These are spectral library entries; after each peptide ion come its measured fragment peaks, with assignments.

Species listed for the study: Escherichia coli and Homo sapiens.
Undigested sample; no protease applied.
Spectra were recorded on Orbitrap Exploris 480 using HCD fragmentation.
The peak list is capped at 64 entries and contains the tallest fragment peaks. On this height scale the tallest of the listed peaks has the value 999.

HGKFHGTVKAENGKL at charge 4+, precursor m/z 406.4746
110.071 (999) (imm H)
129.102 (938)
132.102 (256) (y(1))
134.993 (80)
159.112 (57) (y(3)++)
173.092 (61) (internal AE-CO)
186.123 (250) (internal GK)
195.087 (154) (b(2))
201.086 (57) (internal AE)
260.196 (50) (y(2))
283.139 (74)
285.134 (46) (internal FH)
290.161 (263)
304.159 (399) (b(5)++)
317.219 (73) (y(3))
323.183 (54) (b(3))
332.669 (52) (b(6)++)
349.196 (53)
355.200 (99) (b(10)+++)
369.198 (69)
374.192 (48) (b(7)-H2O++)
378.201 (59)
383.193 (191) (b(7)++)
385.549 (56)
394.172 (62)
395.222 (71)
398.215 (65) (b(11)+++)
401.971 (101) (precursor-H2O++++)
402.219 (267) (precursor-NH3++++)
402.468 (135) (precursor-NH3++++ isotope)
409.724 (67)
418.730 (99)
423.723 (151) (b(8)-H2O++)
431.262 (119) (y(4))
432.728 (280) (b(8)++)
441.242 (95)
442.254 (90) (a(4))
452.242 (116) (b(4)-H2O)
455.568 (67)
461.241 (73)
470.253 (179) (b(4))
491.928 (67)
492.261 (85)
492.591 (100)
495.941 (45) (y(14)+++)
496.282 (50)
496.775 (94) (b(9)++)
497.931 (259) (b(14)+++)
503.936 (525)
508.790 (93) (y(10)++)
523.290 (79) (b(10)-H2O++)
542.291 (62) (y(5)-H2O)
560.307 (88) (y(5))
596.815 (85) (b(11)++)
628.341 (48)
631.337 (129) (y(6))
646.350 (63)
682.350 (75) (b(13)++)
686.871 (66)
687.371 (72)
727.402 (79)
759.439 (59) (y(7))
765.373 (45) (b(7))
864.447 (61) (b(8))
Confidence: 99%

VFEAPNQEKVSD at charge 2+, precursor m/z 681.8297
110.071 (109)
120.081 (489) (imm F)
129.102 (369)
132.102 (68)
134.045 (46) (y(1))
136.076 (184)
173.092 (41) (internal EA-CO)
187.108 (51) (internal VS)
201.087 (74) (internal EA)
212.103 (82) (internal PN)
219.149 (999) (a(2))
221.077 (204) (y(2))
235.144 (129)
240.134 (41)
247.144 (731) (b(2))
249.123 (48) (internal FE-CO)
263.139 (54)
277.118 (190) (internal FE)
293.113 (37)
340.162 (105) (internal PNQ)
348.153 (149) (internal FEA)
376.188 (385) (b(3))
447.224 (86) (b(4))
448.240 (131) (y(4))
458.723 (220) (y(8)++)
469.204 (150) (internal PNQE)
494.239 (64) (y(9)++)
540.232 (49)
577.283 (87) (y(5))
580.271 (37)
583.323 (41)
597.299 (224) (internal PNQEK)
599.316 (43)
654.396 (69)
663.336 (64)
664.354 (123)
665.322 (65)
668.348 (89)
673.362 (41)
675.724 (37)
678.360 (152)
679.351 (68)
696.368 (287) (internal PNQEKV)
705.341 (55) (y(6))
749.400 (49)
767.403 (114)
768.417 (54)
783.398 (115)
801.415 (44)
819.382 (72) (y(7))
836.442 (46)
854.444 (37)
878.439 (76)
896.448 (122)
898.421 (60) (y(8)-H2O)
899.412 (77) (y(8)-NH3)
916.436 (733) (y(8))
983.481 (37)
987.473 (272) (y(9))
1043.523 (52) (b(9))
1098.503 (82) (y(10)-H2O)
1116.514 (217) (y(10))
1142.586 (66) (b(10))
1263.587 (56) (y(11))
Confidence: 99%

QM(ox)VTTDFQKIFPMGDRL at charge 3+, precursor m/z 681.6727
110.071 (68)
120.081 (367) (imm F)
129.102 (484)
136.076 (98)
167.082 (110)
173.129 (33) (internal VT-CO)
184.108 (43)
195.076 (166)
201.123 (50) (internal VT)
212.104 (31) (b(2)-CH4SO)
215.140 (40)
239.150 (43)
240.134 (141)
257.162 (40) (internal QK)
258.090 (33) (b(2)-H2O)
259.075 (276) (b(2)-NH3)
276.101 (82) (b(2))
276.135 (56) (internal FQ)
288.204 (101) (y(2))
318.130 (33) (internal TTD)
330.147 (59)
344.677 (105) (y(6)++)
358.142 (68) (b(3)-NH3)
459.191 (93) (b(4)-NH3)
460.258 (61) (y(4))
538.801 (40) (y(9)++)
542.224 (34)
575.259 (82)
586.794 (34)
591.293 (106) (y(5))
593.256 (37)
595.797 (68) (b(10)-H2O++)
610.279 (36)
670.333 (38) (y(6)-H2O)
671.319 (63) (y(6)-NH3)
674.280 (122) (b(6)-H2O)
675.271 (82) (b(6)-NH3)
675.668 (36) (precursor-H2O+++)
676.008 (50) (precursor-NH3+++)
676.363 (80) (y(11)++)
688.346 (999) (y(6))
692.295 (43) (b(6))
721.352 (35)
722.331 (58)
733.872 (38) (y(12)++)
734.383 (44)
784.403 (86) (y(13)++)
817.409 (43) (y(7)-H2O)
821.349 (92) (b(7)-H2O)
822.331 (52) (b(7)-NH3)
834.445 (48)
834.930 (141) (y(14)++)
835.417 (908) (y(7))
884.462 (89) (y(15)++)
885.442 (95)
886.406 (31)
933.512 (38)
948.498 (378) (y(8))
950.432 (84)
951.410 (31)
967.416 (31) (b(8))
1076.593 (155) (y(9))
1191.578 (52) (b(10)-NH3)
1204.643 (39) (y(10))
Confidence: 99%